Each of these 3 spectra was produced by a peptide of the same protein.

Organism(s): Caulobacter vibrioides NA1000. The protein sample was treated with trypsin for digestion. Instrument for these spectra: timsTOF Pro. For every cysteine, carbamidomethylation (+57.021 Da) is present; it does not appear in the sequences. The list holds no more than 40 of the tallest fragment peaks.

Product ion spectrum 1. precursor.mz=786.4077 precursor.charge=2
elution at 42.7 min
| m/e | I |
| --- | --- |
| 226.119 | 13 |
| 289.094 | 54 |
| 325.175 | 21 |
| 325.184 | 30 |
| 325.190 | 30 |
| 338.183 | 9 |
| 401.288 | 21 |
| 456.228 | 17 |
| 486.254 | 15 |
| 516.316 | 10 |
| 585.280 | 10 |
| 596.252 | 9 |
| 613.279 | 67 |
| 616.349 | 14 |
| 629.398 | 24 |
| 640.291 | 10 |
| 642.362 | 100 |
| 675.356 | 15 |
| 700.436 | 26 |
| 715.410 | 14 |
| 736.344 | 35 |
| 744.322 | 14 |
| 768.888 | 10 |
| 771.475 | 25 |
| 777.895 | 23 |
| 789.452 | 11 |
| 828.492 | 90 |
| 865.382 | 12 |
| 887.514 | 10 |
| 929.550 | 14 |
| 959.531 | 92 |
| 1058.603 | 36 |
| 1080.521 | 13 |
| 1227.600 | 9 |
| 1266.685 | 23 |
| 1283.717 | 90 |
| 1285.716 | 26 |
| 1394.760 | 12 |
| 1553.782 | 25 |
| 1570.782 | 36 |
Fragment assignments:
ion	m/z
y3 +ILR	401.29
y4 +D	516.32
y5 +L	629.40
y6 +A	700.44
y7 +A	771.48
y8 +G	828.49
y9 +M	959.53
y10 +V	1058.60
y12 +PQ	1283.72
y12^2+	642.36
b2 +CQ	289.09
b5 +PQV	613.28
b6 +M	744.32
y12-NH3	1266.69
y13-NH3	1394.76
b5-NH3	596.25
a5	585.28
p-NH3^2+	777.90
int QP	226.12
int PQV	325.19
int PQVM	456.23
Putative IDs:
1. CQPQVMGAALDILR (confidence 99%)

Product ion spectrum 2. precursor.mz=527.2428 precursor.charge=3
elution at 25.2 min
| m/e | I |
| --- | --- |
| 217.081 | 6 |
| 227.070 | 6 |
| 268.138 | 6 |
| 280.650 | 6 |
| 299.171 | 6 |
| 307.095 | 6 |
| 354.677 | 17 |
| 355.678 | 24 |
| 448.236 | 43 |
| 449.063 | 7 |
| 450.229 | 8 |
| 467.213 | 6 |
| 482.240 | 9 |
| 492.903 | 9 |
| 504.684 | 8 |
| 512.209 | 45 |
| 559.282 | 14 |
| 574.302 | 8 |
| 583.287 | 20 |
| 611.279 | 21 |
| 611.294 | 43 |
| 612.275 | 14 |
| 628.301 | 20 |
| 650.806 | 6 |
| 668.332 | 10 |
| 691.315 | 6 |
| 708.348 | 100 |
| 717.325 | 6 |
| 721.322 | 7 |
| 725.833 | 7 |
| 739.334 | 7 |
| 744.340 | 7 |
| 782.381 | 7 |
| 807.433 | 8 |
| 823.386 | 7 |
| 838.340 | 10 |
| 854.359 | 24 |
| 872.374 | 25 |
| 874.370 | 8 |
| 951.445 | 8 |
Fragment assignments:
ion	m/z
y3 +CLR	448.24
y4 +Y	611.29
y5 +P	708.35
y5^2+	354.68
y6 +D	823.39
y7 +Q	951.45
y10^2+ +ERV	668.33
y11^2+ +D	725.83
b7	872.37
y5-NH3	691.32
y7-H2O^2+	467.21
y11-NH3^2+	717.33
b2-H2O	227.07
b4-H2O	512.21
b5-H2O	611.28
b6-H2O	739.33
b7-H2O	854.36
a2	217.08
Putative IDs:
1. EDERVQDPYCLR (confidence 99%)

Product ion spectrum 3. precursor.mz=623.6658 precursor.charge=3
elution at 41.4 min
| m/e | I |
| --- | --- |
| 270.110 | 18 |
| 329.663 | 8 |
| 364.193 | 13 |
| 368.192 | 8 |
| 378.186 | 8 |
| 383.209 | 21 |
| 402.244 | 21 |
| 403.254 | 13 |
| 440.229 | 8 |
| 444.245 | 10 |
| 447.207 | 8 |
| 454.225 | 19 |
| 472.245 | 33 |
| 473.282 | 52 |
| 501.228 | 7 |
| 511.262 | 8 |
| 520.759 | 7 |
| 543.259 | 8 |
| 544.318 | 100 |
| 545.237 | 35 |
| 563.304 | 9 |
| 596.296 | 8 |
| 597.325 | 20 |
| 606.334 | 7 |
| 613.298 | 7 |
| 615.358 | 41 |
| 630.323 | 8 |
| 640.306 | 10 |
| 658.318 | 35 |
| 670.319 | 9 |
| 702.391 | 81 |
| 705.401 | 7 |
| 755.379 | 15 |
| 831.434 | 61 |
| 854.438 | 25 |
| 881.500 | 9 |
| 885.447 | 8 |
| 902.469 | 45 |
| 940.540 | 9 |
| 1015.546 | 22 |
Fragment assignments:
ion	m/z
y3 +VQR	402.24
y4 +A	473.28
y5 +A	544.32
y6 +A	615.36
y7 +S	702.39
y8 +E	831.43
y9 +A	902.47
y10 +I	1015.55
y12^2+ +PV	606.33
b5	472.25
b6 +W	658.32
b7 +P	755.38
b8 +V	854.44
y9-NH3	885.45
y12-H2O^2+	597.33
b5-H2O	454.23
b6-H2O	640.31
a5	444.25
a6	630.32
int WPV	383.21
Putative IDs:
1. LAESAWPVIAESAAAVQR (confidence 99%)

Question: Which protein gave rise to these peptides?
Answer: Histidine ammonia-lyase (hutH, B8H2S1).

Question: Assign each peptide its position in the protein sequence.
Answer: LAESAWPVIAESAAAVQR (31-48), EDERVQDPYCLR (276-287), CQPQVMGAALDILR (288-301).

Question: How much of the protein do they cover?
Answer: The peptides cover 44 of the 513 residues, i.e. 9%.